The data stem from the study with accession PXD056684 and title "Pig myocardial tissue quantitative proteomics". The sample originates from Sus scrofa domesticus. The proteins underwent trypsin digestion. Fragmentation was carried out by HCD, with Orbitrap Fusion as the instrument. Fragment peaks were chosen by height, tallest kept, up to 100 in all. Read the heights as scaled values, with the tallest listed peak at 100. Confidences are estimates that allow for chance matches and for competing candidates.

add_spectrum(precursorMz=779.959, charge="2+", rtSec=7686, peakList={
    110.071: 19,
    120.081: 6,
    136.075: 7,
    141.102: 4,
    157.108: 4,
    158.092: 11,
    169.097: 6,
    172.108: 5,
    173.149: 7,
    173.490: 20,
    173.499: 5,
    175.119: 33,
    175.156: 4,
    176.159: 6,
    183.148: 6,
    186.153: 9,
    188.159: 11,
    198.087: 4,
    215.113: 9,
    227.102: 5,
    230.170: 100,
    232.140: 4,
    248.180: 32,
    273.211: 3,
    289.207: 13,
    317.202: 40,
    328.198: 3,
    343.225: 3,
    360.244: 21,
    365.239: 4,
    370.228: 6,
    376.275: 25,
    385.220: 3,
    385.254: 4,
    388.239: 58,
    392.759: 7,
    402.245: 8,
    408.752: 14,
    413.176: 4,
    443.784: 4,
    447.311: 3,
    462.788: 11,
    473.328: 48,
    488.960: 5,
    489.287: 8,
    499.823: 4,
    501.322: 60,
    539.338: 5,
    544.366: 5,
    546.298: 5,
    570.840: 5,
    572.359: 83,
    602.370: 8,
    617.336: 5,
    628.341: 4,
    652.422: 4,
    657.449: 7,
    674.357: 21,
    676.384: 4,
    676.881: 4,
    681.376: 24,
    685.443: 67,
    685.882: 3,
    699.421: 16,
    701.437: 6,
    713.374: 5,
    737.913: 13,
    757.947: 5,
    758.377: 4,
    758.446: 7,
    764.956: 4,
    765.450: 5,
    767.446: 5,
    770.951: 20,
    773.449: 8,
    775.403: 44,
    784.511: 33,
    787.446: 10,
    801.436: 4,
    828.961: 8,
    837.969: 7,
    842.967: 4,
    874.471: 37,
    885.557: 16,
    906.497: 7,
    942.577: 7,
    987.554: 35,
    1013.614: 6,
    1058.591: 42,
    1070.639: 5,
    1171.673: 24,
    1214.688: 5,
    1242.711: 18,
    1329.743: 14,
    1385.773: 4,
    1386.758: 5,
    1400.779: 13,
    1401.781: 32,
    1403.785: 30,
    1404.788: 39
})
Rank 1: [+229.1629]-SALALVTGAGSGIGR
Posterior probability: 99%
Chemical formula: C64[13C]4H120N19[15N]O21; Backbone bonds with an ion: 14 of 14; Order taken from the database: none
Annotation: [(175.119, "y1"), (232.140, "y2"), (402.245, "y4"), (546.298, "y6"), (617.336, "y7"), (674.357, "y8"), (775.403, "y9"), (874.471, "y10"), (987.554, "y11"), (1058.591, "y12"), (1171.673, "y13"), (1242.711, "y14"), (317.202, "b1"), (388.239, "b2"), (501.322, "b3"), (572.359, "b4"), (685.443, "b5"), (784.511, "b6"), (885.557, "b7"), (942.577, "b8"), (1013.614, "b9"), (1070.639, "b10"), (1214.688, "b12"), (157.108, "y1-H2O"), (158.092, "y1-NH3"), (215.113, "y2-NH3"), (328.198, "y3-NH3"), (385.220, "y4-NH3"), (758.377, "y9-NH3"), (370.228, "b2-H2O"), (289.207, "a1"), (360.244, "a2"), (473.328, "a3"), (544.366, "a4"), (657.449, "a5"), (770.951, "parent-H2O^2"), (230.170, "cleaved tag")]